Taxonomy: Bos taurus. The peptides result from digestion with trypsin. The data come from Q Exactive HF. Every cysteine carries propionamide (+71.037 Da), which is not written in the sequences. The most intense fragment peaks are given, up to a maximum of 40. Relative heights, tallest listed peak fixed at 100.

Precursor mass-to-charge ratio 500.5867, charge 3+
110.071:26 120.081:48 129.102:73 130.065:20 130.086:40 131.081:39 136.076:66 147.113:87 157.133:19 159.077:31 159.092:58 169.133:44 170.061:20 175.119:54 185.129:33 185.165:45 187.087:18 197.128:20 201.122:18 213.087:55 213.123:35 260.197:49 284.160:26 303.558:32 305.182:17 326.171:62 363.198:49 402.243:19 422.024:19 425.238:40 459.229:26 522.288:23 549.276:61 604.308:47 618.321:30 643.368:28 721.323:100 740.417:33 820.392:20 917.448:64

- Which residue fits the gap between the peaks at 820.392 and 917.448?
  Measured gap 97.056 versus residue mass 97.053: a match to proline (P).

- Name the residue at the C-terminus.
  That is arginine (R).

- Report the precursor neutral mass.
  1498.738 Da = 3 × (m/z − 1.00728).

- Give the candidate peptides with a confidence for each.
  ASPDLVPVGDWTSR 99%

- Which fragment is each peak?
  y1: 175.119
y3: 363.198
y4: 549.276
y6: 721.323
y7: 820.392
y8: 917.448
y8^2: 459.229
b2: 159.077
a2: 131.081
int PDL: 326.171
int PDLV: 425.238
int PDLVP: 522.288
imm(W): 159.092

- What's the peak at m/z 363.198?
  The ion y3 gives the peak at m/z 363.198; it corresponds to the last 3 residues (TSR), charge 1+.

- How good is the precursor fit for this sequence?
  We calculate m/z 500.5878, so the error is -2.2 ppm.

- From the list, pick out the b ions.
  b2.

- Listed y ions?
  y1, y3, y4, y6, y7 and y8.